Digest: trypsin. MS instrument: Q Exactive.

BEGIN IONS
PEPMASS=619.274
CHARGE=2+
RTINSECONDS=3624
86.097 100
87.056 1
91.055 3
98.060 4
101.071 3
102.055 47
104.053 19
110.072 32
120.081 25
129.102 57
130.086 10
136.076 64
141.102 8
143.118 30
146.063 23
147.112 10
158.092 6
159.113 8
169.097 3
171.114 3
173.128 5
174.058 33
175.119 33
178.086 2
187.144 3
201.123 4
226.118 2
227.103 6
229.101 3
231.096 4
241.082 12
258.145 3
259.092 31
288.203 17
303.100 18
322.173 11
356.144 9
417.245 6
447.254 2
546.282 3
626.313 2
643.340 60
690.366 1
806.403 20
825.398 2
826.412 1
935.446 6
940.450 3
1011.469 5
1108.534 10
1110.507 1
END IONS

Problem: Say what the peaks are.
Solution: 175.119 y1 | 288.203 y2 | 417.245 y3 | 546.282 y4 | 643.340 y5 | 322.173 y5++ | 806.403 y6 | 935.446 y7 | 174.058 b1 | 303.100 b2 | 158.092 y1-NH3 | 626.313 y5-NH3 | 146.063 a1 | 227.103 int PE | 231.096 int EE-CO | 241.082 int EE-H2O | 259.092 int EE | 356.144 int PEE | 86.097 imm L/I | 102.055 imm E | 104.053 imm M | 136.076 imm Y

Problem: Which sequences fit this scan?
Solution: [Acetyl]-MEEYPEELR
Confidence: confident

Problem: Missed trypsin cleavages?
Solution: Count: 0.

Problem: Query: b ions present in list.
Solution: b1 and b2.